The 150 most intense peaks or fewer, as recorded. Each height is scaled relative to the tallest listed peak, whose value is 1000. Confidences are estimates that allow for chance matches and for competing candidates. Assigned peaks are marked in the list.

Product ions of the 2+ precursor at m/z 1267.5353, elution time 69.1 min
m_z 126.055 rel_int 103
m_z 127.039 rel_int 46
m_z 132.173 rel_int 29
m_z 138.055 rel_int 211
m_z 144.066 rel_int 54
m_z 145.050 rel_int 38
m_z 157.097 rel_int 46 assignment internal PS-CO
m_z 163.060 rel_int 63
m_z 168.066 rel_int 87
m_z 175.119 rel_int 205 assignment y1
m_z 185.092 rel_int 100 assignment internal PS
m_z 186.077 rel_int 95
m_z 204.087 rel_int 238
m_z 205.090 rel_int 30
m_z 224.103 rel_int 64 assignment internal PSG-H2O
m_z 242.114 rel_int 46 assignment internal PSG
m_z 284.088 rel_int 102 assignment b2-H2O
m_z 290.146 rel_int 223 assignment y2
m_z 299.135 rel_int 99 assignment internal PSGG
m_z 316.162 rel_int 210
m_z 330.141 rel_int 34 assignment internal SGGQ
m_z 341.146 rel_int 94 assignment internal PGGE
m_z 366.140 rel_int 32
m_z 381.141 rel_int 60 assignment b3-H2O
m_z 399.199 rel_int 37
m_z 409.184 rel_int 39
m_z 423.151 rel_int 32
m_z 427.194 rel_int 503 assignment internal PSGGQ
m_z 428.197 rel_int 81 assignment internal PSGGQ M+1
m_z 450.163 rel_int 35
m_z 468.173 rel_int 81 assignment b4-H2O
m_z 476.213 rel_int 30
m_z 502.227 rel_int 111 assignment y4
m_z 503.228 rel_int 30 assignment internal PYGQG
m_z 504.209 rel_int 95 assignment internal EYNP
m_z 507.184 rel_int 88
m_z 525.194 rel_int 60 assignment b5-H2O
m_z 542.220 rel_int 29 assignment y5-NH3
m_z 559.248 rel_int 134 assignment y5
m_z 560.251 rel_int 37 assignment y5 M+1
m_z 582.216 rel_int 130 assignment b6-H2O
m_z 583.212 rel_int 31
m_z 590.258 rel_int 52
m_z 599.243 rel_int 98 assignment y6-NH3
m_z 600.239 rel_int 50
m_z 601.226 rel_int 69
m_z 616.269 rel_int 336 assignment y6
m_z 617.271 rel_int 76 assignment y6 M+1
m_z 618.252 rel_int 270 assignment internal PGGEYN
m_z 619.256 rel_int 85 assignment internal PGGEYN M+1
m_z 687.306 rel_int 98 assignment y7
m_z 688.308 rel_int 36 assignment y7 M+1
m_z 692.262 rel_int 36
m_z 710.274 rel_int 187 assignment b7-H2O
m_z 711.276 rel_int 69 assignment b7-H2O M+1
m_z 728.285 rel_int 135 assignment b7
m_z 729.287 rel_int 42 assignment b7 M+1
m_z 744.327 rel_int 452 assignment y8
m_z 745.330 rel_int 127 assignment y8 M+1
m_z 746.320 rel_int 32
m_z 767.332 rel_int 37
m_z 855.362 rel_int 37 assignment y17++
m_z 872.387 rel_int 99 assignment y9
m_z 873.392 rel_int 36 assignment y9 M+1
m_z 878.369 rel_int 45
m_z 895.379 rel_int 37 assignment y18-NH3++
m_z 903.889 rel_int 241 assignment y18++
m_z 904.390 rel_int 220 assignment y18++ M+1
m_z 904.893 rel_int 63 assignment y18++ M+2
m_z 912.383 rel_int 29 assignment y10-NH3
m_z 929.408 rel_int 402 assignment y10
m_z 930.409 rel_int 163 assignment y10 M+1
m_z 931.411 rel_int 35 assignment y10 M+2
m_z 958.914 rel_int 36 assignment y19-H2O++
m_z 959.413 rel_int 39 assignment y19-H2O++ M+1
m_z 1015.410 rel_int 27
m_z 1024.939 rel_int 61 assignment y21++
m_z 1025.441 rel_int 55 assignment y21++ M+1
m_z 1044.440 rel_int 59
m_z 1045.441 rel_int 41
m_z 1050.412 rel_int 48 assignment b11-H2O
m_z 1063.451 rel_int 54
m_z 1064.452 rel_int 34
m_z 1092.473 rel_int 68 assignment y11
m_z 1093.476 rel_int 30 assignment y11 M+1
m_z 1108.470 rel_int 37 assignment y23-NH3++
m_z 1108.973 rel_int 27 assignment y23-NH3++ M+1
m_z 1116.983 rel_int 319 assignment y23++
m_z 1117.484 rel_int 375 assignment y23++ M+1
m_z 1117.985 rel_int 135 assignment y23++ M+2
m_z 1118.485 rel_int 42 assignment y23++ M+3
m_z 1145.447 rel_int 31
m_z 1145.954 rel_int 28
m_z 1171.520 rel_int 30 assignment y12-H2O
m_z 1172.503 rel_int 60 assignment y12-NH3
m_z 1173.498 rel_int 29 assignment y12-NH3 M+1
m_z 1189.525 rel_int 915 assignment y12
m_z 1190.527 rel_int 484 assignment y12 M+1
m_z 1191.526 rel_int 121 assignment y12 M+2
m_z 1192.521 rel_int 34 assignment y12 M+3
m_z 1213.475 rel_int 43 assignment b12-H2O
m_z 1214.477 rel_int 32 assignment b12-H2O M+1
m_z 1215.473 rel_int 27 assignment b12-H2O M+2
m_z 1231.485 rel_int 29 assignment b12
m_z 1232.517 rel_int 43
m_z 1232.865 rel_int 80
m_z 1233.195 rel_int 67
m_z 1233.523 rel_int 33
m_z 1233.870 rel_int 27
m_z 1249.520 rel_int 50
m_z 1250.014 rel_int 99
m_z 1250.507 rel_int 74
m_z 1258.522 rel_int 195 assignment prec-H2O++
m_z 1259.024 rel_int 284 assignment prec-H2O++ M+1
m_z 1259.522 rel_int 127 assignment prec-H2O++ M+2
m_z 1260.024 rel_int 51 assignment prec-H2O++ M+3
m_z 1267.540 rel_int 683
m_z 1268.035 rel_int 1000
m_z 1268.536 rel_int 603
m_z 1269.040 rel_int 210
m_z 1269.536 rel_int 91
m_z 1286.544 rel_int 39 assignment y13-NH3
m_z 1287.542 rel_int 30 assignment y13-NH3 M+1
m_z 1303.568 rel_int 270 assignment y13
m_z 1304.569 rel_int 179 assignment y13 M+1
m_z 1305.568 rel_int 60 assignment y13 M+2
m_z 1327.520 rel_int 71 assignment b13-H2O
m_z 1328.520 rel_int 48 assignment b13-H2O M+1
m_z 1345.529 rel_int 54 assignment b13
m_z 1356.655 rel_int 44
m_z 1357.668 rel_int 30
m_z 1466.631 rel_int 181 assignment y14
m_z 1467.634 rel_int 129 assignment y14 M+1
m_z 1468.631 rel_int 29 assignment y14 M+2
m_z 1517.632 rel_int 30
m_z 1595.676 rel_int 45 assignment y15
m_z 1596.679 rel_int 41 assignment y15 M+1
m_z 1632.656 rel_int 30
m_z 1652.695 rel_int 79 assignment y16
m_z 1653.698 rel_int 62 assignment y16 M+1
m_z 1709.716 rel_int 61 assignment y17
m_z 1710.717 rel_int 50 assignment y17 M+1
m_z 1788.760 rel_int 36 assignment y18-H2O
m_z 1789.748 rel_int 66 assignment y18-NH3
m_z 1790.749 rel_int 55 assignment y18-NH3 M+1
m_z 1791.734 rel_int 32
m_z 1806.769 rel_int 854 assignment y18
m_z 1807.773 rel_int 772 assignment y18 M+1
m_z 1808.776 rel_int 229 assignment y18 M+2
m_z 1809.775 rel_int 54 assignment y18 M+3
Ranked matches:
- ED[Carbamidomethyl]PSGGQPGGEYNPYGQGAGGPDDR	0.35
- E[Carbamidomethyl]DPSGGQPGGEYNPYGQGAGGPDDR	0.25
- [Carbamidomethyl]-EDPSGGQPGGEYNPYGQGAGGPDDR	0.10
- other	0.30
Observed mass: 2533.056 Da

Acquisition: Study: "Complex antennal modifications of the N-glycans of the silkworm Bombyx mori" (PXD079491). The sample was taken from Bombyx mori. Proteins were cut into peptides with trypsin. Instrument: Q Exactive HF; fragmentation: HCD.